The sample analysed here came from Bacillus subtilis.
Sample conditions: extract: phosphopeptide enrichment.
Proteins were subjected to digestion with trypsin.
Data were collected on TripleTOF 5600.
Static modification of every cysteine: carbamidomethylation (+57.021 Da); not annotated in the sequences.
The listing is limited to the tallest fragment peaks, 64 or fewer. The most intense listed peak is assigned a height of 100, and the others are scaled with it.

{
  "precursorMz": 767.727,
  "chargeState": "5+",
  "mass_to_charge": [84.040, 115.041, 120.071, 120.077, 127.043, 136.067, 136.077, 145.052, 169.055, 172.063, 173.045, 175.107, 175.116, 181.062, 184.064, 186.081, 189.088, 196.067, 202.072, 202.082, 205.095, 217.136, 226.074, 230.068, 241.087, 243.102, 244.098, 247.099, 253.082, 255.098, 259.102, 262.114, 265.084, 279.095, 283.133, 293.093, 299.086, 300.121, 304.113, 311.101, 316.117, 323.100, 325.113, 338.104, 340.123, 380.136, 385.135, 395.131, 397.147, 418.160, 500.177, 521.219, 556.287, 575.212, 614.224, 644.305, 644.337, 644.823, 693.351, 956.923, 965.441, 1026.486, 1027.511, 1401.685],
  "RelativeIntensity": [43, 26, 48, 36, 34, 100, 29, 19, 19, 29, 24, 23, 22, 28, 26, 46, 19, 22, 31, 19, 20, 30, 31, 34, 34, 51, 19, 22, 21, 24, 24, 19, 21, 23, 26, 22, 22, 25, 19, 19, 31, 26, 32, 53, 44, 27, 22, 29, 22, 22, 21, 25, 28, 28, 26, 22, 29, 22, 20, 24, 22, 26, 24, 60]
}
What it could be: none found
Measured neutral mass: 3833.599 Da